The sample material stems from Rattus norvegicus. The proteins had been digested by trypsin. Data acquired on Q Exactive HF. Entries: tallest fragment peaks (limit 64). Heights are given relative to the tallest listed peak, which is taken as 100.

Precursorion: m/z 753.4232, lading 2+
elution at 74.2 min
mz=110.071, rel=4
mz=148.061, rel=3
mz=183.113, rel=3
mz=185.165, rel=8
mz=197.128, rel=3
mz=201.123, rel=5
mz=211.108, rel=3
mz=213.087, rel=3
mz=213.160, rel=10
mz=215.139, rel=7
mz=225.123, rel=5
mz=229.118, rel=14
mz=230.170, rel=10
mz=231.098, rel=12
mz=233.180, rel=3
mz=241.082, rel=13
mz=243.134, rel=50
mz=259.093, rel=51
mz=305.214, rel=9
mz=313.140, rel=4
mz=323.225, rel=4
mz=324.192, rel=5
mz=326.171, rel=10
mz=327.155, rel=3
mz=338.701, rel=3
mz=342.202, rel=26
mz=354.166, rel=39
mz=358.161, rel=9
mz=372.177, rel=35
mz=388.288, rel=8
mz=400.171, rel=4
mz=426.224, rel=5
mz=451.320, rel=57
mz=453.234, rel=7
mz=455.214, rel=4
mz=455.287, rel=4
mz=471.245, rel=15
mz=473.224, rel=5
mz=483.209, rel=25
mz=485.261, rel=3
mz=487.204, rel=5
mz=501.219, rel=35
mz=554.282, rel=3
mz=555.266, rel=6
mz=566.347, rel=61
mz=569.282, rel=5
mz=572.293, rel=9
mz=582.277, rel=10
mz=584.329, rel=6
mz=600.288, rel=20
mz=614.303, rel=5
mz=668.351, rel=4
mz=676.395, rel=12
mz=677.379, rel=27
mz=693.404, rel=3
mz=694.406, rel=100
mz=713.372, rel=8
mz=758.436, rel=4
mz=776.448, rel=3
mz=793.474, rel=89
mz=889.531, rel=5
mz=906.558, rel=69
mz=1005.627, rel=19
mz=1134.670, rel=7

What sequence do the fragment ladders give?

Precursor: m/z 753.4232; charge: 2+; neutral mass: 1504.832 Da.

y series, reading in from the C-terminus, initial value water plus a proton (19.018):
y1 451.320: +432.302 = K(+304.21)
y2 566.347: +115.027 = D
y3 694.406: +128.059 = Q
y4 793.474: +99.068 = V
y5 906.558: +113.084 = L/I
y6 1005.627: +99.069 = V
y7 1134.670: +129.043 = E
Taking the last y ion from MH+ leaves 371.17 = a gap (residues unknown)

Reading from the N-terminal end, the b series starts at a proton (1.007):
b2 259.093: +258.086 = perhaps E + E
b3 372.177: +113.084 = L/I
b4 501.219: +129.042 = E
b5 600.288: +99.069 = V
b6 713.372: +113.084 = L/I

Sequence with mass gaps: [258.086 Da]LEVLVQDK[TMTpro]. Read L as L or I.

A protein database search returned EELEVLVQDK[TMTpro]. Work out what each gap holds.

258.086: EE, 258.085 by calculation
Whole peptide: calculated 1504.831 Da, measured 1504.832.

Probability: 99%
Marked peaks: 694.406 [y3], 793.474 [y4], 906.558 [y5], 566.347 [y2], 451.320 [y1], 259.093 [b2], 243.134 [internal-EL], 354.166 [b3-H2O], 372.177 [b3], 501.219 [b4], 677.379 [y3-NH3], 342.202 [internal-LEV], 483.209 [b4-H2O], 600.288 [b5], 1005.627 [y6], 471.245 [internal-ELEV], 229.118 [internal-EV], 241.082 [b2-H2O], 231.098 [a2], 676.395 [y3-H2O], 213.160 [internal-VL], 582.277 [b5-H2O], 572.293 [a5], 305.214 [intact tag], 185.165 [internal-VL-CO], 713.372 [b6], 215.139 [internal-EL-CO], 1134.670 [y7], 473.224 [a4], 201.123 [internal-EV-CO], 889.531 [y5-NH3], 225.123 [internal-EL-H2O], 324.192 [internal-LEV-H2O], 455.287 [internal-LEVL], 776.448 [y4-NH3], 211.108 [internal-EV-H2O]